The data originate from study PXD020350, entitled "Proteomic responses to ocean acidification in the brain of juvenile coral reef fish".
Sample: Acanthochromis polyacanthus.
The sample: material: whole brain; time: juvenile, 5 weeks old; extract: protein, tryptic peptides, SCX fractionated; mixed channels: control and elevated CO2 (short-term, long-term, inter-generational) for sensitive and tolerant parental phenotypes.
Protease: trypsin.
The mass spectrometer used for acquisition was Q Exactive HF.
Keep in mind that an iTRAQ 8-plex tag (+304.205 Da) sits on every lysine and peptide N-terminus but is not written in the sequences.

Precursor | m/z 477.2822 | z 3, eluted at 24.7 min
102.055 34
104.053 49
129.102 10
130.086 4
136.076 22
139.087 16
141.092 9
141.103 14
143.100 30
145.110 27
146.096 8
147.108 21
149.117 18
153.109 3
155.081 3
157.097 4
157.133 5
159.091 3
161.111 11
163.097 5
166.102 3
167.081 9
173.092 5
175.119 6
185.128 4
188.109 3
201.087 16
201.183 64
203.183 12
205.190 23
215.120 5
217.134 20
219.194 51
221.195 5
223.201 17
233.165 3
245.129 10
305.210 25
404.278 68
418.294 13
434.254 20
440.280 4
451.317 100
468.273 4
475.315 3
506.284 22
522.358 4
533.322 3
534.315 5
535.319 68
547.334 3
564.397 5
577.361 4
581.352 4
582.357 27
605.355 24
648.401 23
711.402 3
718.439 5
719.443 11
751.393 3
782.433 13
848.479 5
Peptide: VMLAEMK (99%)
PTMs: only the fixed ones; Chemical formula: C49[13C]14H112N14[15N]2O16S2; Precursor error: -3.2 ppm; Matched intensity: 42%; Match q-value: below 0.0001; Observed mass: 1428.825 Da; Residues the ladder does not order: none
Matched peaks:
mz,ion
102.06,imm(E)
104.05,imm(M)
305.21,whole tag
404.28,b1
451.32,y1
535.32,b2
582.36,y2
648.40,b3
711.40,y3
719.44,b4
782.43,y4
848.48,b5